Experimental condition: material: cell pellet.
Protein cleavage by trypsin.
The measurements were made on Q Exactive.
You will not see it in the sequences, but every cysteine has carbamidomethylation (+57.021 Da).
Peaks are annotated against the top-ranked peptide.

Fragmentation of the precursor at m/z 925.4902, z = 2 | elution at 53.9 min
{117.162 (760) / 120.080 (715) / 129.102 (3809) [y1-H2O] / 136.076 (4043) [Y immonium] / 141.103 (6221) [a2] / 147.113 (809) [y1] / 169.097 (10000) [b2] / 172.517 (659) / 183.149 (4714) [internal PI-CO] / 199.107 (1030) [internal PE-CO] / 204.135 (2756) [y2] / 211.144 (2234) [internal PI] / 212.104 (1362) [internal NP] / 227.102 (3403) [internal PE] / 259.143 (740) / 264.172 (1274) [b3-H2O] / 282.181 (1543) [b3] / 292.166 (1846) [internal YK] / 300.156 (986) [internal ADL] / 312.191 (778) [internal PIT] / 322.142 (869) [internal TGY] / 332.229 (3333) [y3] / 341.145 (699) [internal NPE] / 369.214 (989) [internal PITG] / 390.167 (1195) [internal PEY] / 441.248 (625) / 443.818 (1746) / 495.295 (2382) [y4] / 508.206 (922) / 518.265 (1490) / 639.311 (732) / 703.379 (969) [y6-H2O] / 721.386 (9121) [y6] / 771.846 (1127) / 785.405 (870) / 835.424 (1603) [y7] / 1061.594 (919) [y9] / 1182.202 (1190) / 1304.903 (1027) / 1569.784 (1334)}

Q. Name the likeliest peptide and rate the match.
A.
#1 APITGYADLLNPEYKGK (near certain)

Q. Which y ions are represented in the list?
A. y1, y2, y3, y4, y6, y7 and y9.